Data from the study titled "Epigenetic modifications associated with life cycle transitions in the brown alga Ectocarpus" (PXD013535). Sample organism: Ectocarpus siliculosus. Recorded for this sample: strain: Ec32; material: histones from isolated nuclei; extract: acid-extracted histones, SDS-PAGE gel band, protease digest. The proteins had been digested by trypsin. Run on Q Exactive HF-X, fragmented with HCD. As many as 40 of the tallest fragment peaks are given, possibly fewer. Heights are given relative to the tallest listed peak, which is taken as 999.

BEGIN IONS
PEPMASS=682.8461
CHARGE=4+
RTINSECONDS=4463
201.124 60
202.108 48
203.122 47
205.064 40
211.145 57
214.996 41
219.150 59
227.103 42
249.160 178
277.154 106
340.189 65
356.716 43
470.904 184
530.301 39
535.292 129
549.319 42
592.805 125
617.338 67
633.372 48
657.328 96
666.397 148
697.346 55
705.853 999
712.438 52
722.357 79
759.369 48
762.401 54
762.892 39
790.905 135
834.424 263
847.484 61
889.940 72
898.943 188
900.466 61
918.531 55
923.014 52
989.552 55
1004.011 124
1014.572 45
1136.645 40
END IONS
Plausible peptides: {"LYLSAC(pam)PLESGIPEDVEEGRLNPR": "40%"}
Observed mass: 2727.355 Da
Peak annotations: 356.716: y6++, 535.292: y9++, 592.805: y10++, 657.328: y11++, 705.853: y12++, 470.904: y12+++, 762.401: y13++, 790.905: y14++, 834.424: y15++, 898.943: y16++, 1004.011: y18++, 277.154: b2, 722.357: b6, 697.346: y12-NH3++, 889.940: y16-H2O++, 530.301: b5-H2O, 249.160: a2, 201.124: int(LS), 211.145: int(PL), 227.103: int(PE), 340.189: int(PLE)